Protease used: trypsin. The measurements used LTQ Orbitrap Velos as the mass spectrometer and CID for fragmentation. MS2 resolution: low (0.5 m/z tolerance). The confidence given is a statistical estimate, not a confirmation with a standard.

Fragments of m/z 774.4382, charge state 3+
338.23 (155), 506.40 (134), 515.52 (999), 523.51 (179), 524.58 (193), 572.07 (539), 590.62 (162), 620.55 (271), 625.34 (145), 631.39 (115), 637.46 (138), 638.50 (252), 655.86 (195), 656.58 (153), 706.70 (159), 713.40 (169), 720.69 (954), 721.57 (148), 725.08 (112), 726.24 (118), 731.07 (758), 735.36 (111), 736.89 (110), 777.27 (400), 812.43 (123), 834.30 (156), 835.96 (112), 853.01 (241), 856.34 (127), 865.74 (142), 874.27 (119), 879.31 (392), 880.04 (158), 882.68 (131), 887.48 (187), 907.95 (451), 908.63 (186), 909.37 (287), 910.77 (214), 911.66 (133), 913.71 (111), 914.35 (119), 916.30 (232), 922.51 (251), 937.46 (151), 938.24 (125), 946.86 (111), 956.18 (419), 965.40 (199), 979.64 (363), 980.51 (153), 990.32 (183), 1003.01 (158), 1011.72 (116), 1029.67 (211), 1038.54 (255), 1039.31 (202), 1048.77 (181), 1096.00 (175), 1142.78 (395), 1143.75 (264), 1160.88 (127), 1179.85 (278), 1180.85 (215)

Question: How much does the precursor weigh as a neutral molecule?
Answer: The m/z less the proton mass (1.00728), all multiplied by 3, is 2320.293 Da.

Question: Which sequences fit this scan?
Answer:
1. AIAHIHRDDLPAELPKLLADL, 99%

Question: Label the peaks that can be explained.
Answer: 882.68: y8 | 1011.72: y9 | 1179.85: y11 | 590.62: y11++ | 908.63: y16++ | 965.40: y17++ | 713.40: y19+++ | 506.40: b5 | 1029.67: b9 | 515.52: b9++ | 1142.78: b10 | 572.07: b10++ | 620.55: b11++ | 720.69: b13++ | 777.27: b14++ | 1003.01: b18++ | 1038.54: b19++ | 1096.00: b20++ | 731.07: b20+++ | 1143.75: b10 13C | 1180.85: y11 13C

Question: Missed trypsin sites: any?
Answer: The number of missed sites is 2: after R7 and K16.

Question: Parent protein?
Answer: HAD family hydrolase (JK351_13100, A0A8T5C3H3), residues 199 to 219.